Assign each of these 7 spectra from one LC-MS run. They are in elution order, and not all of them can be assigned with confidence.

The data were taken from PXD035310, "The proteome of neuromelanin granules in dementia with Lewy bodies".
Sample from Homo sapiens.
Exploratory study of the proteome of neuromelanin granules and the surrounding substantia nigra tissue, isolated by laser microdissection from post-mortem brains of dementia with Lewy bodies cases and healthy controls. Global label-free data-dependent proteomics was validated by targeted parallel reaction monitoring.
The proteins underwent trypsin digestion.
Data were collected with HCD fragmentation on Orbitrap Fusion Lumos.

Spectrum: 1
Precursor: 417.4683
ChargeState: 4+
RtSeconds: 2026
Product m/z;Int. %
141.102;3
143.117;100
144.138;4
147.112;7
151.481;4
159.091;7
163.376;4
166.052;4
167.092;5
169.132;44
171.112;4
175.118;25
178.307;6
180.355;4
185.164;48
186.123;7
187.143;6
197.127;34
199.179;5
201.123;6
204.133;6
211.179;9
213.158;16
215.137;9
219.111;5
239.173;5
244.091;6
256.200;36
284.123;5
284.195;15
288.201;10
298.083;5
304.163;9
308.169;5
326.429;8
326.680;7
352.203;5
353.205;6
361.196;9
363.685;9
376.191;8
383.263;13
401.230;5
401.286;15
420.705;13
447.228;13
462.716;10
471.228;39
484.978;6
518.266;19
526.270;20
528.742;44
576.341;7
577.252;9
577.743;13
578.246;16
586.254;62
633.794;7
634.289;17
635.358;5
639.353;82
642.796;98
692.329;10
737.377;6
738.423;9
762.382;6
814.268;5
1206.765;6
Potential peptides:
#1 (+57.02)-ILVLDDTNHERER (0.85)
#2 something unlisted (0.15)
Modified residues: carbamidomethylation on the N-terminus
Backbone bonds with an ion: 10 of 12
Protein: 2',3'-cyclic-nucleotide 3'-phosphodiesterase (CNP, P09543)
Organism: Homo sapiens
Neutral mass: 1665.844 Da
Order taken from the database: H9-R11
Interpreted peaks: a(1) = 143.117 | y(10)++ = 642.796 | y(9)++ = 586.254 | internal LV-CO = 185.164 | y(8)++ = 528.742 | y(7)++ = 471.228 | a(2) = 256.200 | y(1) = 175.118 | y(10)-NH3++ = 634.289 | internal LV = 213.158 | y(9)-NH3++ 13C = 578.246 | b(2) = 284.195 | b(3) = 383.263 | y(9)-NH3++ = 577.743 | y(6)++ = 420.705 | y(11)++ = 692.329 | y(7)-NH3++ = 462.716 | y(5)++ = 363.685 | y(9)-H2O++ = 577.252 | y(2) = 304.163 | y(10)-H2O++ = 633.794 | b(1) = 171.112

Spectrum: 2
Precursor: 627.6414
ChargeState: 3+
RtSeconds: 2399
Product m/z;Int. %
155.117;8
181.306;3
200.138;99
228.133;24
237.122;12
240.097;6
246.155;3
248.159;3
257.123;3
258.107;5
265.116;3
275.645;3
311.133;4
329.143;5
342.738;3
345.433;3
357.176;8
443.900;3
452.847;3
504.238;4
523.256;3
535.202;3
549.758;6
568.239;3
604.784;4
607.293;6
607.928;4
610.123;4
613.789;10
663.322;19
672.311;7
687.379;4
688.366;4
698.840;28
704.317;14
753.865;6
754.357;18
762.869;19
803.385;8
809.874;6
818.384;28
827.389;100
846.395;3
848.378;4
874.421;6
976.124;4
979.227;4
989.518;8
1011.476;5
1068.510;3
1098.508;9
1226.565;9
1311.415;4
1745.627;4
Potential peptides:
#1 (+57.02)-GIEQAVQSHAVAEEEAR (0.55)
#2 something unlisted (0.45)
Neutral mass: 1879.902 Da
Interpreted peaks: y(15)++ = 827.389 | a(2) = 200.138 | y(13)++ = 698.840 | b(15)++ = 818.384 | b(2) = 228.133 | y(14)++ = 762.869 | y(12)++ = 663.322 | y(14)-NH3++ = 754.357 | y(6) = 704.317 | y(11)++ = 613.789 | y(10) = 1098.508 | y(11) = 1226.565 | y(7) = 803.385 | b(3) = 357.176 | y(8) = 874.421 | y(10)++ = 549.758 | internal EQ-H2O = 240.097 | b(14)++ = 753.865 | internal EQA = 329.143 | y(9) = 1011.476 | internal EQ = 258.107 | internal EQA-H2O = 311.133 | y(11)-H2O++ = 604.784 | y(4) = 504.238 | y(2) = 246.155

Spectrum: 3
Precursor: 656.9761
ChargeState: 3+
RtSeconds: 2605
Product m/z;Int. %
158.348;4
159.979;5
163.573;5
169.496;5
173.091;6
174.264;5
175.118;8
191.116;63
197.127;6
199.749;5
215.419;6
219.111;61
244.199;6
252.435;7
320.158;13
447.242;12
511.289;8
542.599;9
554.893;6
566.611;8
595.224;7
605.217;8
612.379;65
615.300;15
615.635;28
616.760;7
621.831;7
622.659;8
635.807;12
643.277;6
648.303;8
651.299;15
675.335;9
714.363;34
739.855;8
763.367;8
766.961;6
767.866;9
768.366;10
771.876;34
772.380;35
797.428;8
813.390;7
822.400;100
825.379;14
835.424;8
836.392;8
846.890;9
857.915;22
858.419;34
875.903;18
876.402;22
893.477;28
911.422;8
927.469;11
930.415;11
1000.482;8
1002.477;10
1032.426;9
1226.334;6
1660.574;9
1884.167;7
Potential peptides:
#1 FATDGEGYKP(+15.99)C(+57.02)DPQVIR (0.40)
#2 something unlisted (0.60)
Neutral mass: 1967.906 Da
Interpreted peaks: y(5) = 612.379 | a(2) = 191.116 | b(2) = 219.111 | y(15)++ 13C = 876.402 | y(15)++ = 875.903 | parent-NH3+++ = 651.299 | y(14)++ = 825.379 | b(3) = 320.158 | y(13)++ 13C = 768.366 | y(13)++ = 767.866 | y(1) = 175.118 | y(8) = 1000.482 | y(16)++ = 911.422

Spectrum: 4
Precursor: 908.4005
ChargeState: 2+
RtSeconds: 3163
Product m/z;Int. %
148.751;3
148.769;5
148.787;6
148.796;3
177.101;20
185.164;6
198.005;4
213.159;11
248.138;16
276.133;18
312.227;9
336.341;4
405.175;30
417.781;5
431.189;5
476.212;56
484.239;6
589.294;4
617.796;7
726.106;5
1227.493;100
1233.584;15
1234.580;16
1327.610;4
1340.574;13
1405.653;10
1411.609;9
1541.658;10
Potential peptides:
#1 (+57.02)-FAEALPSDEEGESYSK (0.40)
#2 something unlisted (0.60)
Neutral mass: 1814.786 Da
Interpreted peaks: y(11) = 1227.493 | b(4) = 476.212 | b(3) = 405.175 | a(1) = 177.101 | b(2) = 276.133 | a(2) = 248.138 | y(12) = 1340.574 | y(13) = 1411.609 | y(4) = 484.239 | b(5) = 589.294

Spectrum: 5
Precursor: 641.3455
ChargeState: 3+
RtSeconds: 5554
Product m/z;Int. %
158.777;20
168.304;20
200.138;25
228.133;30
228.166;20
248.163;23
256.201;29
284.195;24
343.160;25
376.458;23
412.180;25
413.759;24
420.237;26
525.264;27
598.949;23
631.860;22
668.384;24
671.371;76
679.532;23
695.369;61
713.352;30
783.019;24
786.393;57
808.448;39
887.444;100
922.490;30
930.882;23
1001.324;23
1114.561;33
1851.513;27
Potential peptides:
#1 (+57.02)-LLGPDAAINLTDPDGALAK (0.35)
#2 something unlisted (0.65)
Neutral mass: 1921.015 Da
Interpreted peaks: y(9) = 887.444 | y(7) = 671.371 | b(7) = 695.369 | y(8) = 786.393 | b(8) = 808.448 | y(11) = 1114.561 | internal IN = 228.133 | b(9) = 922.490 | a(2) = 256.201 | internal PDGALA = 525.264 | y(2)-H2O = 200.138 | b(2) = 284.195

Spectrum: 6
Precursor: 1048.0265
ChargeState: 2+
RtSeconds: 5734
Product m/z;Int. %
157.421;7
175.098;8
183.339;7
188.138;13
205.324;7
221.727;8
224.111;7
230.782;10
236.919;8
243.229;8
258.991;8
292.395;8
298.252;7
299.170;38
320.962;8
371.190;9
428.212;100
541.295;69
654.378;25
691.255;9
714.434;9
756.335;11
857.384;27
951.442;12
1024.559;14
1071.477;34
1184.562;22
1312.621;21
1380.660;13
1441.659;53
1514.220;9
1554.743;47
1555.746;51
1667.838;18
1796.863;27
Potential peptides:
#1 (+57.02)-IQEIIEQLDVTTSEYEK (0.70)
#2 something unlisted (0.30)
Neutral mass: 2094.038 Da
Interpreted peaks: b(3) = 428.212 | b(4) = 541.295 | y(12) = 1441.659 | y(13) 13C = 1555.746 | y(13) = 1554.743 | b(2) = 299.170 | y(9) = 1071.477 | y(7) = 857.384 | y(15) = 1796.863 | b(5) = 654.378 | y(10) = 1184.562 | y(11) = 1312.621 | y(14) = 1667.838 | b(8) = 1024.559 | y(6) = 756.335 | internal QEI = 371.190

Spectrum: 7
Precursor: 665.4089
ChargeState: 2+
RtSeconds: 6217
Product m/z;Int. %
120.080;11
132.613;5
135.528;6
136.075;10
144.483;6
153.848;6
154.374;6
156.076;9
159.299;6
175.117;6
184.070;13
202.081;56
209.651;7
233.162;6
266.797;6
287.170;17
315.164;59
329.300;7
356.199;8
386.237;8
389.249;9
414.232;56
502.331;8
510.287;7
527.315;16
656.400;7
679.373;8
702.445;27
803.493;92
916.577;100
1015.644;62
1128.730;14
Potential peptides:
#1 (+57.02)-SGLVLTSILTLR (0.75)
#2 something unlisted (0.25)
Neutral mass: 1328.803 Da
Interpreted peaks: y(8) = 916.577 | y(7) = 803.493 | y(9) = 1015.644 | b(3) = 315.164 | b(4) = 414.232 | b(2) = 202.081 | y(6) = 702.445 | a(3) = 287.170 | b(5) = 527.315 | y(10) = 1128.730 | b(2)-H2O = 184.070 | y(3) = 389.249 | y(4) = 502.331 | a(4) = 386.237 | parent-H2O++ = 656.400 | y(1) = 175.117